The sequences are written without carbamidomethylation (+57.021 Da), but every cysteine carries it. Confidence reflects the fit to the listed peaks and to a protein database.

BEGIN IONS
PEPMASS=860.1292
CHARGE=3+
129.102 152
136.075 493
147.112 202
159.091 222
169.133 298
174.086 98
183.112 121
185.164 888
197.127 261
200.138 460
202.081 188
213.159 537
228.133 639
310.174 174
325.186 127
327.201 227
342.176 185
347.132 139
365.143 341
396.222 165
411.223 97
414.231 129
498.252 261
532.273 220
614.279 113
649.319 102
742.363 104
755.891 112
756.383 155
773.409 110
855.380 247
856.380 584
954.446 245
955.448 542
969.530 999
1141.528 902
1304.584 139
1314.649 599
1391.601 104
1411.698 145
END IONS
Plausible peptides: {"NLNIAIHHGTQDPVVPVQLGQEAK": "90%"}
Mods: none
Elemental formula: C113H184N34O35
Precursor error: -0.2 ppm
Matched intensity: 36%
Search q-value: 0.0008
Observed mass: 2577.366 Da
Stretches of unproven order: N1-L2, I4-D12, P16-V17, Q18-L19, G20-A23
Labelled peaks: y1-H2O 129.102, y1 147.112, a2 200.138, b2 228.133, int. PVQ 325.186, b3 342.176, int. DPVV 411.223, y5 532.273, b12-NH3 2+ 649.319, b14 2+ 755.891, y7-NH3 756.383, y7 773.409, y9 969.530, b12 1314.649, b13 1411.698

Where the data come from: The protein sample was treated with trypsin for digestion. The mass spectrometer was Q Exactive. Fragment peaks have been charge-reduced to 1+ wherever their charge could be determined.